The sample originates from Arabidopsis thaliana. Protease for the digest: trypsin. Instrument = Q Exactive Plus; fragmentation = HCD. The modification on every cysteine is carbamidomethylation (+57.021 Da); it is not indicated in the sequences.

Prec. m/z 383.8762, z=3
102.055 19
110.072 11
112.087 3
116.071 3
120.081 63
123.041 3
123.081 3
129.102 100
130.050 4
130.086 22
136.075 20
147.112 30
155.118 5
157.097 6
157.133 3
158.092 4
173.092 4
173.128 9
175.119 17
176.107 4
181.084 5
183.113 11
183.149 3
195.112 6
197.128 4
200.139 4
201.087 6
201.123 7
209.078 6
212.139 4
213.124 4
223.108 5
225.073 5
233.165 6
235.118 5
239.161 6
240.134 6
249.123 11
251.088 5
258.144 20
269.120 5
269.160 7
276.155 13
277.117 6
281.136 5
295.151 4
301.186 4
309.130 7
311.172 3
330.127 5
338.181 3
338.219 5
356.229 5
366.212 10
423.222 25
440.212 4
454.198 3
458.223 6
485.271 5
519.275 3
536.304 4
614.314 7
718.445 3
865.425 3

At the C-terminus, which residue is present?
That is lysine (K).

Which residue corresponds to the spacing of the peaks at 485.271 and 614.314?
The observed gap, 129.043, agrees with the residue mass of glutamate (E), 129.043.

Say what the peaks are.
y1 +K at 147.112, y2 +E at 276.155, y3 +F at 423.222, y4 +I at 536.304, y7 +AEE at 865.425, b2 +GV at 157.097, b4 +KA at 356.229, b5 +E at 485.271, b6 +E at 614.314, y1-NH3 at 130.086, y2-H2O at 258.144, y4-NH3 at 519.275, b4-H2O at 338.219, a2 at 129.102, internal AE-CO at 173.092, internal KA at 200.139, internal AE at 201.087, internal FE-CO at 249.123, internal FE at 277.117, internal AEE at 330.127, internal KAEE at 458.223, E immonium at 102.055, F immonium at 120.081

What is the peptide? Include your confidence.
GVKAEEIFEK (99%)

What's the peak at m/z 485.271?
The annotation at m/z 485.271 is b5, which stands for the first 5 residues (GVKAE), charge 1+.

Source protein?
Adenosylhomocysteinase 1 (SAHH1, O23255), residues 150 to 159; it is shared, with other genes numbering 2.